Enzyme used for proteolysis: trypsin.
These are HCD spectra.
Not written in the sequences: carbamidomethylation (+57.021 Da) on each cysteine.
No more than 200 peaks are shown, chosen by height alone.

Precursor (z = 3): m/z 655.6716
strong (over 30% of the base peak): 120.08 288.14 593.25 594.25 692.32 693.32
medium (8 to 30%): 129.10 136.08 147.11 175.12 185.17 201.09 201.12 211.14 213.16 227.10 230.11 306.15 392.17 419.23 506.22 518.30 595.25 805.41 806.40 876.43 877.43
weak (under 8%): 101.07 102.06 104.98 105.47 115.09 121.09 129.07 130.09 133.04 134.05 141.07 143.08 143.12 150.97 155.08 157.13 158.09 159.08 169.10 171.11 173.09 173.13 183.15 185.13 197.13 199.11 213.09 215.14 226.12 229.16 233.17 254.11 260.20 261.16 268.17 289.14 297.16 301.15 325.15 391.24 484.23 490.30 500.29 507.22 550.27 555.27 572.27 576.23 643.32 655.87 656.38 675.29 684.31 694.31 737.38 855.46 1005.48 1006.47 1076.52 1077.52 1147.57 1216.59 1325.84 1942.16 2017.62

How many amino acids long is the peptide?
The peptide has 19 residues.

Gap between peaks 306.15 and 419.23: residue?
The two peaks differ by 113.08; this matches leucine or isoleucine (L/I), residue mass 113.08.

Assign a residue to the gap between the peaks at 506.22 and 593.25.
Here the gap is 87.03, a match for serine (S) with its residue mass of 87.03.

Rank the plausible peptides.
GTFLVTQAAAQ(deam)ALVSNGCR, 99%

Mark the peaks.
101.07 (immonium Q), 115.09 (int. AA-CO), 120.08 (immonium F), 121.09 (immonium F 13C), 133.04 (immonium C(cam)), 141.07 (b2-H2O), 143.08 (int. AA), 157.13 (int. AL-CO), 158.09 (y1-NH3), 159.08 (b2), 173.09 (int. AQ(deam)-CO), 173.13 (int. VT-CO), 175.12 (y1), 185.13 (int. AL), 185.17 (int. LV-CO), 201.09 (int. AQ(deam)), 201.12 (int. VT), 213.16 (int. LV), 230.11 (int. TQ), 233.17 (int. FL-CO), 261.16 (int. FL), 288.14 (b3-H2O), 289.14 (b3-H2O 13C), 301.15 (int. TQA), 306.15 (b3), 391.24 (a4), 392.17 (y3), 419.23 (b4), 490.30 (a5), 500.29 (b5-H2O), 506.22 (y4), 518.30 (b5), 576.23 (y5-NH3), 593.25 (y5), 594.25 (y5 13C), 675.29 (y6-NH3), 692.32 (y6), 693.32 (y6 13C), 694.31 (y6 13C2), 805.41 (y7), 876.43 (y8), 1005.48 (y9), 1076.52 (y10), 1147.57 (y11)

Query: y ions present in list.
y1, y3, y4, y5, y6, y7, y8, y9, y10 and y11.

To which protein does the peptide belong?
(3R)-3-hydroxyacyl-CoA dehydrogenase (HSD17B8, Q92506), residues 130 to 148.

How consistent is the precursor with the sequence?
Calculated m/z: 655.6668; error: +7.3 ppm.